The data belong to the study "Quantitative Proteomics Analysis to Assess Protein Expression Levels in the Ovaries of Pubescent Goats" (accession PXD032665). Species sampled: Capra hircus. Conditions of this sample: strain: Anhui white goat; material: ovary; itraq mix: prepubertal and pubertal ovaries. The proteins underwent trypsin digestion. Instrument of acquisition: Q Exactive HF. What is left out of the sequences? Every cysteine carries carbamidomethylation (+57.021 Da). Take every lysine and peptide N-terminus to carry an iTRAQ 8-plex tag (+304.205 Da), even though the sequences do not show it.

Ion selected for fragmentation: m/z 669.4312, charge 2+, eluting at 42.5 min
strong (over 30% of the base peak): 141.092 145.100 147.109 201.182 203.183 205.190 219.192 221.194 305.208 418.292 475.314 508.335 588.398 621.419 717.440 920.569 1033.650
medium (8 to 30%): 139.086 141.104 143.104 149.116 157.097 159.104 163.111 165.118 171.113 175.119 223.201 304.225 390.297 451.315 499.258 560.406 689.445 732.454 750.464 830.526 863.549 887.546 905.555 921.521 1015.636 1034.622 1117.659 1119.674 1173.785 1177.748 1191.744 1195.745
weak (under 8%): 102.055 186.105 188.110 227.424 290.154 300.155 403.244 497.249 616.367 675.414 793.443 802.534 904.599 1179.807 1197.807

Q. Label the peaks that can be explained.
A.
102.055: imm E
300.155: int. GLE
305.208: whole tag
390.297: a1
418.292: b1
451.315: y1
475.314: b2
508.335: y2
560.406: a3
588.398: b3
621.419: y3
689.445: a4
717.440: b4
732.454: y4-H2O
750.464: y4
802.534: a5
830.526: b5
863.549: y5
887.546: b6
920.569: y6

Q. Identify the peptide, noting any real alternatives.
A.
#1 LGLELGK (very high)

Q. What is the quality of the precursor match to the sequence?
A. With a calculated m/z of 669.4343, the error comes to -4.6 ppm.